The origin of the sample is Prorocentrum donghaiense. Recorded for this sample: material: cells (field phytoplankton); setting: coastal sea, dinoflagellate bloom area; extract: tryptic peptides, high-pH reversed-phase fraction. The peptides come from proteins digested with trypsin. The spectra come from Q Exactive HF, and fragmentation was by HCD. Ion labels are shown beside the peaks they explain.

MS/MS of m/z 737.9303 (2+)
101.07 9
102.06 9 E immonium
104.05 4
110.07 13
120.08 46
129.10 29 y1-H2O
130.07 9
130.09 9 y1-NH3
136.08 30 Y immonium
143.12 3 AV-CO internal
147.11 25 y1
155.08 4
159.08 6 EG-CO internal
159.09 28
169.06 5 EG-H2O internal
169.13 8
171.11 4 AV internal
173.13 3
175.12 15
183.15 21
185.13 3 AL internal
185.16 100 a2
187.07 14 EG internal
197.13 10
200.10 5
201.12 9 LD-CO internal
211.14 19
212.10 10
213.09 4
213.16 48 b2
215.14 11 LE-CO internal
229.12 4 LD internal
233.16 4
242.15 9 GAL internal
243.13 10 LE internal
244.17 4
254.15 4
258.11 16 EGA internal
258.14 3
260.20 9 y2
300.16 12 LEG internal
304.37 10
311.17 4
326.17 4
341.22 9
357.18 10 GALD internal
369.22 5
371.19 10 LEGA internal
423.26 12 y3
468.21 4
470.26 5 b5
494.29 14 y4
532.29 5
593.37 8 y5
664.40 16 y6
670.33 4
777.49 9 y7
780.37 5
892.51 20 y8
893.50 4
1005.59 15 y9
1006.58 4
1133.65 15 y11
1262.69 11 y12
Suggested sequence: VLEGALDLAVAYLK, probability 0.99
Formula: C69H115N15O20; Monoisotopic mass: 1473.8443 Da; Precursor mass error: +1.2 ppm; Bonds covered: 11 of 13; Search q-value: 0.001; Neutral mass: 1473.846 Da; Order taken from the database: V1-L2, G4-A5